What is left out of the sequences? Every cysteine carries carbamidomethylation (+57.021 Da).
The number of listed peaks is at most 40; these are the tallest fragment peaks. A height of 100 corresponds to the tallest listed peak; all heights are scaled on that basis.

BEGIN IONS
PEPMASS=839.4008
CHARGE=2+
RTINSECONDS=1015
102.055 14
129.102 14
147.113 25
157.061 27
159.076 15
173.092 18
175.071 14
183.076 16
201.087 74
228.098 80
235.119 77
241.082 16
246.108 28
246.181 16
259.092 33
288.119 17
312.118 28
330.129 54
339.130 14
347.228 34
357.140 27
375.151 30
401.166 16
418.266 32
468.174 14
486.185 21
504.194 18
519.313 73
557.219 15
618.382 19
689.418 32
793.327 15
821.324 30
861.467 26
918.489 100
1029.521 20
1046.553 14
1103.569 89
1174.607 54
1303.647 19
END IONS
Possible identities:
1. SSAEEAGQGGDAVTATVK (prob. 99%)
Modified residues: none
Calculated mass: 1676.7853 Da
Explained intensity: 88%
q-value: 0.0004
Neutral mass: 1676.787 Da
Order not shown by the fragments: G10-D11
Fragment assignments:
  918.489 y10
  1103.569 y12
  228.098 b3-H2O
  201.087 internal AE
  519.313 y5
  330.129 internal AEE
  1174.607 y13
  347.228 y3
  259.092 internal EE
  418.266 y4
  689.418 y7
  375.151 b4
  312.118 internal AEE-H2O
  246.108 b3
  157.061 b2-H2O
  357.140 b4-H2O
  861.467 y9
  147.113 y1
  486.185 b5-H2O
  1029.521 y11-NH3
  618.382 y6
  1303.647 y14
  173.092 internal TA
  504.194 b5
  288.119 internal SAE
  183.076 internal AE-H2O
  401.166 internal AEEA
  246.181 y2
  241.082 internal EE-H2O
  159.076 internal SA
  557.219 b6-H2O
  175.071 b2
  102.055 immonium E
  1046.553 y11
  129.102 y1-H2O

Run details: The sample analysed here came from Methylomonas sp. Conditions of this sample: strain: DH-1; material: cells; medium: nitrate mineral salts medium with 20% methane. Proteolytic enzyme: trypsin. MS instrument: Q Exactive Plus | fragmentation: HCD.